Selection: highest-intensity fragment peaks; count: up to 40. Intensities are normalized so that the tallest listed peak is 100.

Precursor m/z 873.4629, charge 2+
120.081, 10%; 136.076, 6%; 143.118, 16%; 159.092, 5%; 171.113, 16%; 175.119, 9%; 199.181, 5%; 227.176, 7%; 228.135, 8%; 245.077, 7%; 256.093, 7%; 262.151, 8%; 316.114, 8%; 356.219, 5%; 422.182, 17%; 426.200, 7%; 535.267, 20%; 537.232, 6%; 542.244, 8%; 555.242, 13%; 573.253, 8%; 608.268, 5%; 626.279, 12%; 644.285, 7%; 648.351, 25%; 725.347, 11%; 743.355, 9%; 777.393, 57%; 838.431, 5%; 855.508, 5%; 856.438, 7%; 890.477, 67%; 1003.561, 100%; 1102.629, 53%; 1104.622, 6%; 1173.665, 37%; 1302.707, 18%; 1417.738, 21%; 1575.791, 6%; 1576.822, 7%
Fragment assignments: 175.119 y1+ +R, 262.151 y2+ +S, 422.182 y3+ +C[Carbamidomethyl], 535.267 y4+ +L, 648.351 y5+ +I, 777.393 y6+ +E, 890.477 y7+ +I, 1003.561 y8+ +L, 1102.629 y9+ +V, 1173.665 y10+ +A, 1302.707 y11+ +E, 1417.738 y12+ +D, 171.113 b2+ +GL, 228.135 b3+ +G, 573.253 b6+ +TDE, 644.285 b7+ +A, 743.355 b8+ +V, 856.438 b9+ +L, 426.200 b5-H2O+, 555.242 b6-H2O+, 626.279 b7-H2O+, 725.347 b8-H2O+, 838.431 b9-H2O+, 143.118 a2+, 199.181 internal LI-CO, 227.176 internal LI, 245.077 internal DE, 316.114 internal DEA, 356.219 internal LIE
First choice: GLGTDEAVLIEILC[Carbamidomethyl]SR (99%)
Theoretical neutral mass: 1744.9029 Da
Precursor mass error: +4.8 ppm
Bonds covered: 14 of 15
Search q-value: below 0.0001
Neutral mass: 1744.911 Da
Order not fixed by the main ion series: G1-L2

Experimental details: Digestion: trypsin. Precursors were fragmented using HCD.